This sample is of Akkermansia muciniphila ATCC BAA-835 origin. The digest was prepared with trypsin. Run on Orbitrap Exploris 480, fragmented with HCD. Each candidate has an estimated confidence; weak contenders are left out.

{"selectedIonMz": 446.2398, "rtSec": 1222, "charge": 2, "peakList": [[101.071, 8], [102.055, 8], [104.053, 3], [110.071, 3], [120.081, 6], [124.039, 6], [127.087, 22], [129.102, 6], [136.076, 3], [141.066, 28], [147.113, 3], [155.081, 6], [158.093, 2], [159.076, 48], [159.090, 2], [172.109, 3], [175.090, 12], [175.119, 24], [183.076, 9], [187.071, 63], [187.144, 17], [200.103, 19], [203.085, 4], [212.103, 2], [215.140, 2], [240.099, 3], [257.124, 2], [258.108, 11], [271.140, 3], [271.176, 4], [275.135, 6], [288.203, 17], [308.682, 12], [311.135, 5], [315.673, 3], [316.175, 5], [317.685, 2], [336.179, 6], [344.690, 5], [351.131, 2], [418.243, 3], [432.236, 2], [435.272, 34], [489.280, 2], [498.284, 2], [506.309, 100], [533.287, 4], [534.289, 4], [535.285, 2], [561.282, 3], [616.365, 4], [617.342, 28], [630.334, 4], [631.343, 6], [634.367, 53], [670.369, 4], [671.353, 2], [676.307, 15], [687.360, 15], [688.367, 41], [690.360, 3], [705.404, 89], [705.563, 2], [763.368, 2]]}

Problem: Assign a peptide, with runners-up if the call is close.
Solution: GEAQAFLR, 0.99

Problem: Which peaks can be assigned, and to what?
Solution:
- 101.07: immonium Q
- 102.06: immonium E
- 120.08: immonium F
- 158.09: y1-NH3
- 159.08: a2
- 172.11: internal-AQ-CO
- 175.12: y1
- 187.07: b2
- 200.10: internal-AQ
- 240.10: b3-H2O
- 258.11: b3
- 271.14: internal-AQA
- 271.18: y2-NH3
- 288.20: y2
- 317.69: y5²⁺
- 344.69: y6-NH3²⁺
- 418.24: y3-NH3
- 435.27: y3
- 489.28: y4-NH3
- 506.31: y4
- 617.34: y5-NH3
- 634.37: y5
- 705.40: y6

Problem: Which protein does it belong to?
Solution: Redoxin domain protein (Amuc_0260, B2UMF4), residues 224 to 231.

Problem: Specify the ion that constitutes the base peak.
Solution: The peak at m/z 506.309 is y4: the last 4 residues (AFLR), charge 1+.

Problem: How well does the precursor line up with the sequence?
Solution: Since the calculated m/z is 446.2378, the error works out to +4.5 ppm.

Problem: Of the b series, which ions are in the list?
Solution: b2 and b3.